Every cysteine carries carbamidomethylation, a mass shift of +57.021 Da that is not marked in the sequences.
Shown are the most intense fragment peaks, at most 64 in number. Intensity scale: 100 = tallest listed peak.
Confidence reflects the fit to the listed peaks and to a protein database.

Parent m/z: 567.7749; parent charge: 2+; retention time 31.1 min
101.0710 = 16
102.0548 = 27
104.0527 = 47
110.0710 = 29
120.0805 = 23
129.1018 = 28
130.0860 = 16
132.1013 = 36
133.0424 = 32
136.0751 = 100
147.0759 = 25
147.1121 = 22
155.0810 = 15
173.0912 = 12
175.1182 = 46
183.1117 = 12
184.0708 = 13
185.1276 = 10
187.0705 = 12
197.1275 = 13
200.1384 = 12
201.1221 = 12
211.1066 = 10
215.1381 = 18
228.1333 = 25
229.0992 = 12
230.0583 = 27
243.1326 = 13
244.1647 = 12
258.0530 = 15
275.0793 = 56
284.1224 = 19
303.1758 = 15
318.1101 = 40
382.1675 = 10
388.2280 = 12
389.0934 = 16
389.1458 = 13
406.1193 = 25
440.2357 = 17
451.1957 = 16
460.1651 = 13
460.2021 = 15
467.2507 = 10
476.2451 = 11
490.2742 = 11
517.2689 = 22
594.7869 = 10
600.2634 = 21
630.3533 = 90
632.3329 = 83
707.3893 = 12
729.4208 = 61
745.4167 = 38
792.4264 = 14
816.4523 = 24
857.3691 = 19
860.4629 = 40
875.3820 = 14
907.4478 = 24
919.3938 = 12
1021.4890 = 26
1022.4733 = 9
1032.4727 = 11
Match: CNMVLENVR
Match confidence: near certain
Modified residues: only the fixed ones
Monoisotopic mass: 1133.5321 Da
Precursor error: +2.7 ppm
Cleavages seen: 6 of 8
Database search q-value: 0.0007
Protein: Small nuclear ribonucleoprotein Sm D2 (LOC116288406, A0A6P8H6S3)
Location: 64-72
Cleavage: one end was not made by the enzyme
Order not shown by the fragments: C1-N2, N7-V8
Assigned peaks: [(102.0548, "immonium E"), (104.0527, "immonium M"), (133.0424, "a1"), (175.1182, "y1"), (258.0530, "b2-NH3"), (275.0793, "b2"), (388.2280, "y3"), (389.0934, "b3-NH3"), (406.1193, "b3"), (517.2689, "y4"), (600.2634, "b5-H2O"), (630.3533, "y5"), (729.4208, "y6"), (860.4629, "y7")]

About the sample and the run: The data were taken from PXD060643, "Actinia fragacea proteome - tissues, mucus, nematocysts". The sample was prepared from Actinia fragacea. The protease here was trypsin. The spectra were recorded on Q Exactive HF.